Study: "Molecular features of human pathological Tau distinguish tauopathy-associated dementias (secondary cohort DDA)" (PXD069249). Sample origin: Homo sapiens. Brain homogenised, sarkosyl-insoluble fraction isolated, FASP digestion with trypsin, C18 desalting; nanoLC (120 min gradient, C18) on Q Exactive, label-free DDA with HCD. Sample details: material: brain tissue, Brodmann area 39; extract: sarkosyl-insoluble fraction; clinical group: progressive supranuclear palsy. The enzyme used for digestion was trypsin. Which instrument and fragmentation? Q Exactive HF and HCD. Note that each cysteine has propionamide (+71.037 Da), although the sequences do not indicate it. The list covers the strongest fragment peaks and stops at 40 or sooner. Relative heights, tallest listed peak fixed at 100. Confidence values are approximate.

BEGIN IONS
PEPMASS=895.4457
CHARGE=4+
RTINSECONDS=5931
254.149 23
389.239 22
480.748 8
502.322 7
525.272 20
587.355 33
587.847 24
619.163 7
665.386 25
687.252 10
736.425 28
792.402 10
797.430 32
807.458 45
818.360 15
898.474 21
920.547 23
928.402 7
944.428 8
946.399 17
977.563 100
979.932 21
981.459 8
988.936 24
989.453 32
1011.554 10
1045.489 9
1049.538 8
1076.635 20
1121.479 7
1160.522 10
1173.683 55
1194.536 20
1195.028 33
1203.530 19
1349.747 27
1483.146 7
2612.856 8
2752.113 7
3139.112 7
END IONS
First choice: ESGYMHIQCTKPDTVGSALNDSPVGLAAYILEK (90%)
Modified residues: only the fixed ones
Intensity explained: 69%
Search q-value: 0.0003
Fragment annotation: 389.24 = y3, 502.32 = y4, 665.39 = y5, 736.43 = y6, 807.46 = y7, 920.55 = y8, 977.56 = y9, 1076.64 = y10, 1173.68 = y11, 587.36 = y11(2+), 818.36 = b7, 946.40 = b8, 988.94 = b18(2+), 1045.49 = b19(2+), 1203.53 = b22(2+), 687.25 = b6-H2O, 928.40 = b8-H2O, 944.43 = b17-H2O(2+), 979.93 = b18-H2O(2+), 1194.54 = b22-H2O(2+), 1195.03 = b22-NH3(2+), 254.15 = internal-PVG